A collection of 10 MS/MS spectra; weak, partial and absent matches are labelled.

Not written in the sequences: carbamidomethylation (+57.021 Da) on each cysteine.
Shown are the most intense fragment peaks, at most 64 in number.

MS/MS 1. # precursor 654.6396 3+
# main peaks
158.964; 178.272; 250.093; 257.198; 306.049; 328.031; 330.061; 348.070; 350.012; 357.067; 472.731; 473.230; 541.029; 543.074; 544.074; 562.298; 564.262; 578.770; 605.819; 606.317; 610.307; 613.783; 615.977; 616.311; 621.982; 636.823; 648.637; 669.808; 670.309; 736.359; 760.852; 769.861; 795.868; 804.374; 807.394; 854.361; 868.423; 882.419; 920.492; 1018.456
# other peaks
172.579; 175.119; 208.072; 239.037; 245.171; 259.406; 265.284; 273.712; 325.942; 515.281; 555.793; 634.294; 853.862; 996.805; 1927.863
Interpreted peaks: 175.119 (y1) | 257.198 (b2) | 472.731 (y9^2+) | 473.230 (y9^2+ M+1) | 562.298 (y5) | 613.783 (b11^2+) | 621.982 (parent-H3PO4^3+) | 648.637 (parent-H2O^3+) | 669.808 (y13^2+) | 670.309 (y13^2+ M+1) | 736.359 (y7) | 760.852 (y15-H2O^2+) | 769.861 (y15^2+) | 804.374 (y16-H3PO4^2+) | 807.394 (y8) | 868.423 (y17-H3PO4^2+) | 920.492 (b9-H3PO4) | 1018.456 (b9)
Peptide: KKS(+79.97)SISSGYHASSSQATR
Confidence: 45%
Alternatives: KKSS(+79.97)ISSGYHASSSQATR (40%); KKSSIS(+79.97)SGYHASSSQATR (5%); KKSSISS(+79.97)GYHASSSQATR (5%)
The fragments leave the site open.
Neutral mass: 1960.897 Da

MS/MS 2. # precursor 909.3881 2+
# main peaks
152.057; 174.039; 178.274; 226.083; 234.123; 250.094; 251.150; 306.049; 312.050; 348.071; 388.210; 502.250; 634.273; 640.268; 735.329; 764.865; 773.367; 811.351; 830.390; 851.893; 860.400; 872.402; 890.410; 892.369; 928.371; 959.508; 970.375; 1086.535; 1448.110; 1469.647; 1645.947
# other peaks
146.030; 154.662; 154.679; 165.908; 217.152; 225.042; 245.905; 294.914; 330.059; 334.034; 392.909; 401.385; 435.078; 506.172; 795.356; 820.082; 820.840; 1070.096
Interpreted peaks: none
Peptide: unknown
Neutral mass: 1816.762 Da

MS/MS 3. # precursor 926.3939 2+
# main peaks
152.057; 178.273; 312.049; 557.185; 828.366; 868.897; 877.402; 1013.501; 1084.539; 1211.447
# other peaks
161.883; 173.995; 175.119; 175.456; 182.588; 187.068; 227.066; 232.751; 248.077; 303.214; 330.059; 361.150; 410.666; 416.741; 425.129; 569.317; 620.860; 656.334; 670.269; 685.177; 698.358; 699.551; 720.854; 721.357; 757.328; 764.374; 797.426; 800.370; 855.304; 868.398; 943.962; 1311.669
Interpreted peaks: 175.119 (y1) | 187.068 (internal EG) | 227.066 (b2-H3PO4) | 303.214 (y2) | 557.185 (b6-H3PO4) | 569.317 (y4) | 656.334 (y12^2+) | 670.269 (b7-H3PO4) | 698.358 (y5) | 720.854 (y13^2+) | 721.357 (y13^2+ M+1) | 764.374 (y14^2+) | 797.426 (y6) | 877.402 (parent-H3PO4^2+) | 1013.501 (y8) | 1084.539 (y9) | 1311.669 (y12)
Peptide: (+42.01)-S(+79.97)DSEGGLASEVEHEKR
Confidence: 98%
PTMs: acetylation on the N-terminus and phosphorylation on S1 | Chemical formula: C71H115N22O34P | Neutral mass: 1850.773 Da

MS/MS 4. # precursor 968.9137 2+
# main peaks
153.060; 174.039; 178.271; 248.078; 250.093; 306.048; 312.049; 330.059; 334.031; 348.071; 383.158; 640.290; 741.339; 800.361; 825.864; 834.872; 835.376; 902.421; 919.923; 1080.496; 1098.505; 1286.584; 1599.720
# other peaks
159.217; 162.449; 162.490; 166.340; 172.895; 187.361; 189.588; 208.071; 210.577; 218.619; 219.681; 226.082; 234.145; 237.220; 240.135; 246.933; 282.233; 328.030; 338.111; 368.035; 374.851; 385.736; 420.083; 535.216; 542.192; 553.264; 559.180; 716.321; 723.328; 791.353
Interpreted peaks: none
Peptide: none found
Neutral mass: 1935.813 Da

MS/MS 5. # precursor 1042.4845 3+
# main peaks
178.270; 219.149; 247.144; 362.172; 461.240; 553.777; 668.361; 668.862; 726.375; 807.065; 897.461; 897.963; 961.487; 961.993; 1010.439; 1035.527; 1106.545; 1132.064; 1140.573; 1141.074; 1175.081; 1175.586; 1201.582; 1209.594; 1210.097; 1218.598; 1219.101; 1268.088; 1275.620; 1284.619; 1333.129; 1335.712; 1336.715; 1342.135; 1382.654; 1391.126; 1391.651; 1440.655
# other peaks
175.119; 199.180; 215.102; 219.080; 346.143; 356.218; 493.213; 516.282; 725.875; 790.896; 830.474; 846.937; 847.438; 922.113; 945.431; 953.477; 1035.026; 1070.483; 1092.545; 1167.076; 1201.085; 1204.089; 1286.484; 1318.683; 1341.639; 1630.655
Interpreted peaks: 175.119 (y1) | 219.149 (a2) | 247.144 (b2) | 346.143 (internal VDM) | 356.218 (internal EII) | 362.172 (internal FVD) | 461.240 (b4) | 493.213 (internal FVDM) | 668.361 (y11^2+) | 668.862 (y11^2+ M+1) | 725.875 (y12^2+) | 726.375 (y12^2+ M+1) | 830.474 (y7) | 846.937 (y14^2+) | 847.438 (y14^2+ M+1) | 897.461 (y15^2+) | 897.963 (y15^2+ M+1) | 961.487 (y16^2+) | 961.993 (y16^2+ M+1) | 1035.026 (y17^2+) | 1035.527 (y17^2+ M+1) | 1132.064 (y19-NH3^2+) | 1140.573 (y19^2+) | 1175.081 (y20-H3PO4^2+) | 1175.586 (y20-H3PO4^2+ M+1) | 1218.598 (y21-H3PO4^2+) | 1318.683 (y11-NH3) | 1335.712 (y11) | 1336.715 (y11 M+1) | 1341.639 (y23-H3PO4^2+)
Peptide: VFVDMSS(+79.97)PNFQTLEDPHRDEIINSVR
Confidence: 98%
PTMs: phosphorylation on S7 | Chemical formula: C132H206N37O47PS | Neutral mass: 3124.432 Da

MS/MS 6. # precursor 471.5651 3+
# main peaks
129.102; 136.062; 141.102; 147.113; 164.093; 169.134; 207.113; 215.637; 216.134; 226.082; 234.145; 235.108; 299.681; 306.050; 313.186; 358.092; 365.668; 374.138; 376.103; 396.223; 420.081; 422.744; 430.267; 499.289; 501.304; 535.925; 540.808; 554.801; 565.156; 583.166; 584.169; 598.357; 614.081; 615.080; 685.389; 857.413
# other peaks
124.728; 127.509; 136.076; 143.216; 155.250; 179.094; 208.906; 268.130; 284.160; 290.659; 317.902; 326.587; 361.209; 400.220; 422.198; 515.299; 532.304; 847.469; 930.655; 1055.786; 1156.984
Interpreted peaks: 129.102 (y1-H2O) | 147.113 (y1) | 207.113 (a2) | 215.637 (y4^2+) | 216.134 (y2-H2O) | 234.145 (y2) | 235.108 (b2) | 284.160 (internal PVS) | 299.681 (y6^2+) | 313.186 (internal PSK) | 400.220 (internal PSKS) | 430.267 (y4) | 499.289 (y10^2+) | 501.304 (y5) | 540.808 (y11-H3PO4^2+) | 598.357 (y6) | 685.389 (y7)
Peptide: SFT(+79.97)PSKSPAPVSK
Confidence: 95%
PTMs: phosphorylation on T3 | Chemical formula: C60H98N15O22P | Neutral mass: 1411.673 Da

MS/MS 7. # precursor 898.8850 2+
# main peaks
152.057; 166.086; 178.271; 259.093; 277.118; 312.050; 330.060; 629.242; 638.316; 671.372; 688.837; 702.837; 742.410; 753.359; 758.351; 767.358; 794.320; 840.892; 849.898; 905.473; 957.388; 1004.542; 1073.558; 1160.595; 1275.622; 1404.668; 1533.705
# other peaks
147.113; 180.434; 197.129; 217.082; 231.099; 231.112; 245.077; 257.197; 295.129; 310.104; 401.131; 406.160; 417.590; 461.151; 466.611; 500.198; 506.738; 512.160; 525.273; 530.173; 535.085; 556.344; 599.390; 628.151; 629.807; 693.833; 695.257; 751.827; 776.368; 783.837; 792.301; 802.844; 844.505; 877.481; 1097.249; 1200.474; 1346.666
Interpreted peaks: 166.086 (y1) | 217.082 (internal DE-CO) | 231.099 (internal EE-CO) | 245.077 (internal DE) | 257.197 (b2) | 259.093 (internal EE) | 277.118 (y2-H2O) | 295.129 (y2) | 406.160 (y3-H2O) | 461.151 (internal SDEE) | 556.344 (b5) | 638.316 (b12-H3PO4^2+) | 671.372 (b6) | 695.257 (y6-H3PO4) | 702.837 (b13-H3PO4^2+) | 742.410 (b7) | 751.827 (b13^2+) | 767.358 (b14-H3PO4^2+) | 794.320 (y7-H3PO4) | 849.898 (parent-H3PO4^2+) | 877.481 (a8) | 905.473 (b8) | 957.388 (y8-H3PO4) | 1004.542 (b9) | 1073.558 (b10-H3PO4) | 1160.595 (b11-H3PO4) | 1200.474 (y11-H3PO4) | 1275.622 (b12-H3PO4) | 1404.668 (b13-H3PO4) | 1533.705 (b14-H3PO4)
Peptide: KKELGDAYVS(+79.97)SDEEF
Confidence: 65%
Alternatives: KKELGDAYVSS(+79.97)DEEF (35%)
The fragments leave the site open.
Neutral mass: 1795.755 Da

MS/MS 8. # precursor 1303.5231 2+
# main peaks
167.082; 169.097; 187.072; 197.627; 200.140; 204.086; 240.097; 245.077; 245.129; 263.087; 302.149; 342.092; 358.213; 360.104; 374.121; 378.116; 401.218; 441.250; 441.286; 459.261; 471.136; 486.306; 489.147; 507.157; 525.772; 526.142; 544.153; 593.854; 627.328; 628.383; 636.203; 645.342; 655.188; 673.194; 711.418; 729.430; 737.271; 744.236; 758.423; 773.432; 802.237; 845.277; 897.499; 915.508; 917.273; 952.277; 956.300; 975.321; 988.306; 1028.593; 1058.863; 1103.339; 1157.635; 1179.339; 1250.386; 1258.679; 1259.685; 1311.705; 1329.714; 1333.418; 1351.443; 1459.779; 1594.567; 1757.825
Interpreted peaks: 200.140 (internal AK) | 245.077 (y2-H2O) | 245.129 (internal PF) | 263.087 (y2) | 358.213 (internal PFI) | 360.104 (y3-H2O) | 374.121 (internal DEE) | 378.116 (y3) | 401.218 (internal ITW) | 459.261 (internal PFIT) | 486.306 (internal KPFI) | 489.147 (y4-H2O) | 507.157 (y4) | 628.383 (b6) | 636.203 (y5) | 645.342 (internal PFITW) | 711.418 (b7-H2O) | 729.430 (b7) | 758.423 (internal PFITWL) | 897.499 (b8-H2O) | 915.508 (b8) | 1028.593 (b9) | 1157.635 (b10) | 1179.339 (y10-H3PO4) | 1250.386 (y11-H3PO4) | 1258.679 (b11) | 1259.685 (b11 M+1) | 1311.705 (b12-H2O) | 1329.714 (b12) | 1757.825 (b16-H3PO4)
Peptide: AAKPFITWLETAES(+79.97)DDDEEDDE
Confidence: 99%
PTMs: phosphorylation on S14 | Chemical formula: C108H157N24O49P | Neutral mass: 2605.032 Da

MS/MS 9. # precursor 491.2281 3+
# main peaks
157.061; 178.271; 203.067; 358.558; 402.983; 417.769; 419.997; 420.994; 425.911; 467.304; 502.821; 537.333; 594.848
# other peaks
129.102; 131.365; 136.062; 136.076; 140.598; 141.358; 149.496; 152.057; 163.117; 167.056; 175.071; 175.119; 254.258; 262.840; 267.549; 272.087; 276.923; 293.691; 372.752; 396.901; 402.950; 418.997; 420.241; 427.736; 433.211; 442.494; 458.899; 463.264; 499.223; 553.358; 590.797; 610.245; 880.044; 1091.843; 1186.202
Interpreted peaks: 175.071 (a2) | 175.119 (y1) | 203.067 (b2) | 272.087 (b3-H3PO4) | 417.769 (y7-H3PO4^2+) | 467.304 (y8-H3PO4^2+) | 502.821 (y9-H3PO4^2+) | 553.358 (y4)
Peptide: SDS(+79.97)AVS(+79.97)IVHLKR
Confidence: 85%
Alternatives: S(+79.97)DSAVS(+79.97)IVHLKR (15%)
The fragments leave the site open.
PTMs: phosphorylation on S3 and phosphorylation on S6 | Chemical formula: C56H100N18O24P2 | Neutral mass: 1470.662 Da

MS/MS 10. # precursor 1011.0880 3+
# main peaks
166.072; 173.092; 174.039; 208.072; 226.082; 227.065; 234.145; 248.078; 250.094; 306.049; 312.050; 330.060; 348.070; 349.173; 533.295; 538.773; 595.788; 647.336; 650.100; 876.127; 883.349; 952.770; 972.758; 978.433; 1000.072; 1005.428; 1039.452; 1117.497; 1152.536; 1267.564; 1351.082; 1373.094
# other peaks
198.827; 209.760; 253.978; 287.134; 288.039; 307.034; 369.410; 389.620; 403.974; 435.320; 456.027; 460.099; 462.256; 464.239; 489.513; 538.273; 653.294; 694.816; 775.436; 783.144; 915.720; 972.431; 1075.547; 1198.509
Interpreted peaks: 173.092 (b2) | 234.145 (y2) | 287.134 (b3) | 349.173 (y3) | 462.256 (y4) | 533.295 (y5) | 538.273 (y10^2+) | 538.773 (y10^2+ M+1) | 595.788 (y11^2+) | 647.336 (y6) | 653.294 (y12^2+) | 694.816 (y13-H3PO4^2+) | 775.436 (y7) | 915.720 (y24^3+) | 978.433 (parent-H3PO4^3+) | 1005.428 (parent-NH3^3+) | 1039.452 (b10) | 1075.547 (y10) | 1152.536 (b11) | 1267.564 (b12)
Peptide: TANANQTHSNIDYDT(+79.97)DDGNEKNAIDSK
Confidence: 95%
PTMs: phosphorylation on T15 | Chemical formula: C118H184N37O55P | Neutral mass: 3030.242 Da

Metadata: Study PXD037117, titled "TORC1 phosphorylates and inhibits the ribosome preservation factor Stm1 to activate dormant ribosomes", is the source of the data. The study's record names Saccharomyces cerevisiae and Homo sapiens. Instrument = Orbitrap Fusion Lumos.